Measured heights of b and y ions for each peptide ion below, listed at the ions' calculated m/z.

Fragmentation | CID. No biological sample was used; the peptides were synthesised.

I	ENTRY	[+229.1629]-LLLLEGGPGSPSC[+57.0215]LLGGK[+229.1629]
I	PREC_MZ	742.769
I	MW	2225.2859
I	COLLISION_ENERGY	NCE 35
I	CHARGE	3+
m/z 343.254: 4 "b1";
m/z 376.276: 11 "y1";
m/z 433.297: 30 "y2";
m/z 438.762: 1 "y6^2";
m/z 456.338: 6 "b2";
m/z 490.319: 100 "y3";
m/z 530.805: 40 "y8^2";
m/z 569.422: 16 "b3";
m/z 574.321: 10 "y9^2";
m/z 603.403: 28 "y4";
m/z 651.358: 28 "y11^2";
m/z 679.869: 6 "y12^2";
m/z 682.506: 14 "b4";
m/z 708.379: 10 "y13^2";
m/z 716.487: 15 "y5";
m/z 772.901: 1 "y14^2";
m/z 811.549: 27 "b5";
m/z 829.443: 2 "y15^2";
m/z 868.570: 29 "b6";
m/z 876.517: 5 "y6";
m/z 885.985: 2 "y16^2";
m/z 925.592: 42 "b7";
m/z 942.527: 2 "y17^2";
m/z 963.549: 2 "y7";
m/z 1060.602: 27 "y8";
m/z 1079.666: 7 "b9";
m/z 1147.634: 2 "y9";
m/z 1166.698: 29 "b10"
//

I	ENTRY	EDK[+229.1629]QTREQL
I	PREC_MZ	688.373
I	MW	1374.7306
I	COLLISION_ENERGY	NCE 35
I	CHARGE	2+
m/z 494.275: 5 "b6^2";
m/z 545.304: 2 "y4";
m/z 558.796: 8 "b7^2";
m/z 566.338: 100 "y7^2";
m/z 602.335: 2 "b3";
m/z 622.825: 19 "b8^2";
m/z 623.851: 16 "y8^2";
m/z 646.352: 3 "y5";
m/z 730.393: 2 "b4";
m/z 831.441: 1 "b5"
//

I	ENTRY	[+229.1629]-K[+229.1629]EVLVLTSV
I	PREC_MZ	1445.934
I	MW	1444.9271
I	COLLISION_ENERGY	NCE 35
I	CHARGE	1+
m/z 587.428: 12 "b1";
m/z 716.471: 24 "b2";
m/z 815.539: 30 "b3";
m/z 928.623: 59 "b4";
m/z 1027.692: 100 "b5";
m/z 1140.776: 81 "b6";
m/z 1241.823: 39 "b7";
m/z 1328.855: 14 "b8"
//

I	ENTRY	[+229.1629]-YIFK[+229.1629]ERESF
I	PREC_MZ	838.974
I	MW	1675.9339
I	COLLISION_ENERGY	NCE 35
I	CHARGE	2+
m/z 393.234: 62 "b1";
m/z 506.318: 56 "b2";
m/z 512.785: 4 "y6^2";
m/z 538.262: 74 "y4";
m/z 570.347: 23 "b5^2";
m/z 586.319: 28 "y7^2";
m/z 642.861: 13 "y8^2";
m/z 648.397: 52 "b6^2";
m/z 653.386: 20 "b3";
m/z 667.305: 21 "y5";
m/z 712.919: 75 "b7^2";
m/z 756.435: 100 "b8^2";
m/z 1010.644: 30 "b4";
m/z 1024.562: 38 "y6";
m/z 1139.687: 82 "b5";
m/z 1171.631: 82 "y7";
m/z 1284.715: 77 "y8";
m/z 1295.788: 2 "b6"
//

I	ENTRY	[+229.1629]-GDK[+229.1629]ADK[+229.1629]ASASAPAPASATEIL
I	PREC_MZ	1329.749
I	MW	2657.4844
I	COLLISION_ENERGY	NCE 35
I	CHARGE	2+
m/z 402.219: 7 "b2";
m/z 475.276: 1 "y4";
m/z 759.477: 5 "b3";
m/z 801.435: 19 "y8";
m/z 809.972: 11 "b10^2";
m/z 830.514: 7 "b4";
m/z 845.491: 25 "b11^2";
m/z 857.483: 2 "y16^2";
m/z 872.472: 1 "y9";
m/z 894.017: 9 "b12^2";
m/z 929.536: 51 "b13^2";
m/z 945.541: 74 "b5";
m/z 950.515: 2 "y18^2";
m/z 969.525: 69 "y10";
m/z 978.062: 7 "b14^2";
m/z 1013.580: 32 "b15^2";
m/z 1040.562: 6 "y11";
m/z 1057.096: 14 "b16^2";
m/z 1092.615: 22 "b17^2";
m/z 1127.594: 41 "y12";
m/z 1129.144: 20 "y19^2";
m/z 1143.139: 18 "b18^2";
m/z 1186.657: 7 "y20^2";
m/z 1198.631: 89 "y13";
m/z 1207.660: 100 "b19^2";
m/z 1264.202: 52 "b20^2";
m/z 1285.663: 19 "y14";
m/z 1302.798: 11 "b6";
m/z 1373.836: 14 "b7";
m/z 1460.868: 6 "b8";
m/z 1531.905: 20 "b9";
m/z 1618.937: 22 "b10";
m/z 1689.974: 54 "b11";
m/z 1713.958: 34 "y16";
m/z 1787.027: 2 "b12";
m/z 1828.985: 3 "y17";
m/z 1858.064: 30 "b13";
m/z 1900.022: 3 "y18"
//

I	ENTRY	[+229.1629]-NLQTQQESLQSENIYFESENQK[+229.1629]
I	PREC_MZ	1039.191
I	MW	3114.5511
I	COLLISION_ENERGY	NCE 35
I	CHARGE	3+
m/z 344.213: 2 "b1";
m/z 376.276: 20 "y1";
m/z 457.297: 4 "b2";
m/z 504.334: 9 "y2";
m/z 555.785: 4 "y7^2";
m/z 585.356: 15 "b3";
m/z 618.377: 24 "y3";
m/z 637.317: 7 "y8^2";
m/z 686.403: 7 "b4";
m/z 693.859: 2 "y9^2";
m/z 747.420: 17 "y4";
m/z 750.880: 2 "y10^2";
m/z 814.462: 15 "b5";
m/z 815.402: 11 "y11^2";
m/z 834.452: 48 "y5";
m/z 858.918: 4 "y12^2";
m/z 922.947: 100 "y13^2";
m/z 942.521: 11 "b6";
m/z 963.494: 28 "y6";
m/z 979.489: 7 "y14^2";
m/z 1023.005: 22 "y15^2";
m/z 1071.563: 22 "b7";
m/z 1087.526: 2 "y16^2";
m/z 1110.563: 37 "y7";
m/z 1151.555: 2 "y17^2";
m/z 1158.595: 13 "b8";
m/z 1271.679: 20 "b9";
m/z 1273.626: 54 "y8";
m/z 1386.710: 4 "y9";
m/z 1399.738: 22 "b10";
m/z 1486.770: 4 "b11";
m/z 1500.753: 2 "y10";
m/z 1615.812: 7 "b12";
m/z 1842.939: 7 "b14";
m/z 1844.886: 4 "y13"
//

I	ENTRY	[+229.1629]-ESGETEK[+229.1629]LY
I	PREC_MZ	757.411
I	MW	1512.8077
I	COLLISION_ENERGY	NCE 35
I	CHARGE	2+
m/z 359.213: 23 "b1";
m/z 446.245: 9 "b2";
m/z 503.266: 7 "b3";
m/z 610.332: 100 "b7^2";
m/z 632.309: 28 "b4";
m/z 652.423: 78 "y3";
m/z 666.874: 89 "b8^2";
m/z 733.357: 12 "b5";
m/z 781.466: 9 "y4";
m/z 862.399: 37 "b6";
m/z 882.513: 30 "y5";
m/z 1011.556: 5 "y6";
m/z 1068.578: 18 "y7";
m/z 1155.609: 41 "y8"
//

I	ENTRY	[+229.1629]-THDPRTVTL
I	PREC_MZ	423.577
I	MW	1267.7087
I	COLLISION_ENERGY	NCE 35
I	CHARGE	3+
m/z 132.102: 10 "y1";
m/z 233.150: 14 "y2";
m/z 234.642: 20 "b2^2";
m/z 292.156: 100 "b3^2";
m/z 331.218: 4 "b1";
m/z 340.682: 1 "b4^2";
m/z 343.713: 16 "y6^2";
m/z 401.227: 3 "y7^2";
m/z 468.277: 11 "b2";
m/z 469.756: 5 "y8^2";
m/z 518.790: 21 "b7^2";
m/z 569.314: 65 "b8^2";
m/z 583.304: 91 "b3";
m/z 686.420: 42 "y6";
m/z 801.446: 3 "y7"
//

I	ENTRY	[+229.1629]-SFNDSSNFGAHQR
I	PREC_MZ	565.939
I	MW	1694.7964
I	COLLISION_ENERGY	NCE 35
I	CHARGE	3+
m/z 175.119: 31 "y1";
m/z 220.622: 8 "y3^2";
m/z 256.140: 6 "y4^2";
m/z 284.651: 16 "y5^2";
m/z 303.178: 31 "y2";
m/z 317.202: 6 "b1";
m/z 358.185: 28 "y6^2";
m/z 415.207: 30 "y7^2";
m/z 440.236: 42 "y3";
m/z 458.723: 67 "y8^2";
m/z 464.271: 17 "b2";
m/z 502.239: 61 "y9^2";
m/z 511.274: 39 "y4";
m/z 559.752: 45 "y10^2";
m/z 568.295: 5 "y5";
m/z 578.314: 28 "b3";
m/z 616.774: 8 "y11^2";
m/z 693.341: 100 "b4";
m/z 697.320: 45 "b11^2";
m/z 715.363: 50 "y6";
m/z 761.350: 42 "b12^2";
m/z 780.373: 25 "b5";
m/z 829.406: 25 "y7";
m/z 867.405: 22 "b6";
m/z 916.438: 8 "y8";
m/z 981.448: 33 "b7";
m/z 1003.470: 2 "y9";
m/z 1128.516: 5 "b8";
m/z 1256.574: 5 "b10"
//

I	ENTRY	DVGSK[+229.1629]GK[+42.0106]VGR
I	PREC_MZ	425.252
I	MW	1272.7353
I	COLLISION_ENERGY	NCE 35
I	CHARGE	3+
m/z 175.119: 6 "y1";
m/z 215.103: 14 "b2";
m/z 232.140: 5 "y2";
m/z 251.161: 3 "y4^2";
m/z 272.124: 2 "b3";
m/z 279.672: 2 "y5^2";
m/z 331.209: 13 "y3";
m/z 359.156: 10 "b4";
m/z 387.221: 9 "b6^2";
m/z 458.301: 13 "y6^2";
m/z 472.274: 15 "b7^2";
m/z 501.314: 3 "y4";
m/z 501.816: 16 "y7^2";
m/z 521.808: 13 "b8^2";
m/z 530.327: 100 "y8^2";
m/z 550.319: 2 "b9^2";
m/z 558.336: 21 "y5"
//

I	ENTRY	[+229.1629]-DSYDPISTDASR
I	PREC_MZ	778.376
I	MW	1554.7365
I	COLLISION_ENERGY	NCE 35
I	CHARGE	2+
m/z 333.188: 14 "y3";
m/z 345.197: 5 "b1";
m/z 432.229: 2 "b2";
m/z 549.263: 1 "y5";
m/z 595.292: 3 "b3";
m/z 636.295: 2 "y6";
m/z 710.319: 100 "b4";
m/z 749.379: 2 "y7";
m/z 807.372: 1 "b5";
m/z 846.432: 94 "y8";
m/z 920.456: 6 "b6";
m/z 961.458: 3 "y9";
m/z 1007.488: 1 "b7";
m/z 1108.536: 1 "b8";
m/z 1124.522: 1 "y10";
m/z 1211.554: 6 "y11";
m/z 1223.563: 16 "b9";
m/z 1294.600: 1 "b10";
m/z 1381.632: 3 "b11"
//

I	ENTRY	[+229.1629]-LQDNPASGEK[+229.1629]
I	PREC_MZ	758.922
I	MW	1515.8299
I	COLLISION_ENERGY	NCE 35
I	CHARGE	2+
m/z 343.254: 11 "b1";
m/z 360.708: 1 "y5^2";
m/z 376.276: 16 "y1";
m/z 471.313: 10 "b2";
m/z 505.318: 5 "y2";
m/z 523.769: 1 "y8^2";
m/z 562.340: 13 "y3";
m/z 586.340: 100 "b3";
m/z 587.799: 6 "y9^2";
m/z 649.372: 16 "y4";
m/z 700.383: 35 "b4";
m/z 720.409: 13 "y5";
m/z 797.435: 3 "b5";
m/z 817.462: 42 "y6";
m/z 868.473: 7 "b6";
m/z 931.505: 97 "y7";
m/z 955.505: 6 "b7";
m/z 1012.526: 3 "b8";
m/z 1046.532: 12 "y8";
m/z 1141.569: 13 "b9";
m/z 1174.590: 14 "y9"
//